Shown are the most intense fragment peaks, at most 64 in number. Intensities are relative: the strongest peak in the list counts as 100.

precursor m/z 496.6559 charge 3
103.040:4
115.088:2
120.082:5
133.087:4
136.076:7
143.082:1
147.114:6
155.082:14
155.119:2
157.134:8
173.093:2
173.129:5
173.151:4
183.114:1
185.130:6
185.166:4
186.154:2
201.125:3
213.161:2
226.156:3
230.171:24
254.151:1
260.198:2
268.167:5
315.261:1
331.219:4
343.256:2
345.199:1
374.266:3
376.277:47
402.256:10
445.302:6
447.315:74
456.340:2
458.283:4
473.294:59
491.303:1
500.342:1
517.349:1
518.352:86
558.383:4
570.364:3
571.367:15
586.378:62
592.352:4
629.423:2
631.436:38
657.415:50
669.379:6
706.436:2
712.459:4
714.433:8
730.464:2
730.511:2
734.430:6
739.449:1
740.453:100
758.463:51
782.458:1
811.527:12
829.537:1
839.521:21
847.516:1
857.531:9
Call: [TMT6plex]-TAAIATVLAAK[TMT6plex]
Conf.: high, 99%
Other possibilities: nothing close
Precursor error: -2.0 ppm; Explained intensity: 85%; Backbone bonds with an ion: 10 of 10; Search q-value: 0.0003; Protein: Elongation factor Tu (tuf1, Q0K5Z9); Residues: 29-39
Fragment matches: 740.453 [b6-18] | 518.352 [y3] | 447.315 [y2] | 586.378 [b4] | 473.294 [b3] | 758.463 [b6] | 657.415 [b5] | 376.277 [y1] | 631.436 [y4] | 230.171 [intact tag] | 839.521 [b7-18] | 155.082 [int AT-18] | 402.256 [b2] | 857.531 [b7] | 157.134 [int AI-28] | 185.130 [int AI] | 445.302 [a3] | 173.129 [int TV-28] | 558.383 [a4] | 331.219 [b1] | 185.166 [int VL-28] | 201.125 [int TV] | 213.161 [int VL] | 730.511 [y5] | 629.423 [a5] | 173.093 [int AT] | 730.464 [a6] | 115.088 [int AA-28] | 500.342 [y3-18] | 183.114 [int TV-18] | 829.537 [a7] | 143.082 [int AA]

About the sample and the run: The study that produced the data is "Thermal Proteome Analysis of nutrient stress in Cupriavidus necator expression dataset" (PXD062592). Sample source (organism): Cupriavidus necator H16. Sample conditions: strain: H16; material: cells. Protease for the digest: trypsin. Instrument used: Q Exactive. Fragment peaks have been charge-reduced to 1+ wherever their charge could be determined.